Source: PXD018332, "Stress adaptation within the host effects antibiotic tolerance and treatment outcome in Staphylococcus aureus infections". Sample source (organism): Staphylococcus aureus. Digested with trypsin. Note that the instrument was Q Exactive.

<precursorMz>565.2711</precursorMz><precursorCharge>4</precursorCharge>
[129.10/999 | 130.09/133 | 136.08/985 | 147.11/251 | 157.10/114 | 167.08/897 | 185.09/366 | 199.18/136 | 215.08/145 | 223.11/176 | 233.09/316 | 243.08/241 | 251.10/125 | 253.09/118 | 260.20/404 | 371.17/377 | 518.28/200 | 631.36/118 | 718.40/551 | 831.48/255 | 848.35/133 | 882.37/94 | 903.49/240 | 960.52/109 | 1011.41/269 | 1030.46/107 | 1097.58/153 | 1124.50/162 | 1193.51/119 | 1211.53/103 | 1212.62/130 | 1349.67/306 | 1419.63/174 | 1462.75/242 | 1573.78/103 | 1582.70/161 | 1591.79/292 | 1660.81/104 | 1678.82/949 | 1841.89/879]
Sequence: EMGVYSELHDHEISIEEIK
Certainty: 0.99
Modified residues: none | Molecular formula: C98H152N24O35S | Calculated mass: 2257.0573 Da | Precursor mass error: -0.9 ppm | Explained intensity: 70% | Bonds covered: 14 of 18 | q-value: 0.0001 | Source protein: GMP synthase [glutamine-hydrolyzing] (guaA, P64296) | Location: 29-47 | Taxon: Staphylococcus aureus | Measured neutral mass: 2257.055 Da | Residues the ladder does not order: E1-V4
Peak labels:
129.10 y1-H2O
136.08 imm(Y)
1678.82 y14
1841.89 y15
718.40 y6
260.20 y2
233.09 a2
1349.67 y11
1591.79 y13
831.48 y7
147.11 y1
1462.75 y12
243.08 b2-H2O
518.28 y4
223.11 internal YS-CO
1097.58 y9
130.09 y1-NH3
1212.62 y10
251.10 internal YS
253.09 internal HD
631.36 y5
157.10 internal GV
960.52 y8
1660.81 y14-H2O
1573.78 y13-H2O